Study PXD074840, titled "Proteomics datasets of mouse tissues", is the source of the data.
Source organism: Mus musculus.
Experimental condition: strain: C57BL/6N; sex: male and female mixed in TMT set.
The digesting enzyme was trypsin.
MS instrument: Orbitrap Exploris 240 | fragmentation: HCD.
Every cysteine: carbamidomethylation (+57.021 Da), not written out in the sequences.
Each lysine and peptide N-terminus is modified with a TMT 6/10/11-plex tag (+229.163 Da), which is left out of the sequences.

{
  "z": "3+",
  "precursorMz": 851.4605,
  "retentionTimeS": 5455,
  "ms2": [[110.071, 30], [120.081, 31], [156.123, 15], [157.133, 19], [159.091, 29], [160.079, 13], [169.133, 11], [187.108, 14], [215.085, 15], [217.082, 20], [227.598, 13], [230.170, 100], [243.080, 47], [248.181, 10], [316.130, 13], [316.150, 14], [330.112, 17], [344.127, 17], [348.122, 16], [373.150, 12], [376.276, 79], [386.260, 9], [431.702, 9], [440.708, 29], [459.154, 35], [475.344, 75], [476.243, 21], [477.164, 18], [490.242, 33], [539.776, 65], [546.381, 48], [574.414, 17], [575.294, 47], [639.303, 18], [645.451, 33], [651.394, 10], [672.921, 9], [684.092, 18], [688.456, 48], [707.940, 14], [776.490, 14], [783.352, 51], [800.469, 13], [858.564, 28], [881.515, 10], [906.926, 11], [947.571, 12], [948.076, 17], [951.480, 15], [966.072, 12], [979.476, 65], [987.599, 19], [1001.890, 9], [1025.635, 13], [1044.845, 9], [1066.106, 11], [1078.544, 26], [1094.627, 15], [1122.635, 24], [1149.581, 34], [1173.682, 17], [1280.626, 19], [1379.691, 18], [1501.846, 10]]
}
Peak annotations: 376.276 [y1 +K]; 475.344 [y2 +V]; 574.414 [y3 +V]; 688.456 [y4 +N]; 858.564 [y6 +GL]; 987.599 [y7 +E]; 1173.682 [y8 +W]; 639.303 [b3 +YMN(+0.98)]; 783.352 [b5 +SG]; 979.476 [b7 +PV]; 1078.544 [b8 +V]; 1149.581 [b9 +A]; 1280.626 [b10 +M]; 1379.691 [b11 +V]; 951.480 [a7]; 373.150 [internal-WEG]; 159.091 [imm(W)]; 230.170 [intact tag]
Candidate sequences:
1. YMN(+0.98)SGPVVAMVWEGLNVVK (confidence 95%)
Modified residues: deamidation on N3
Calculated mass: 2551.3584 Da
Mass error: +0.5 ppm
Matched intensity: 43%
Backbone bonds with an ion: 13 of 18
Precursor neutral mass: 2551.360 Da
Residues the ladder does not order: Y1-N3, S4-G5, P6-V7, G14-L15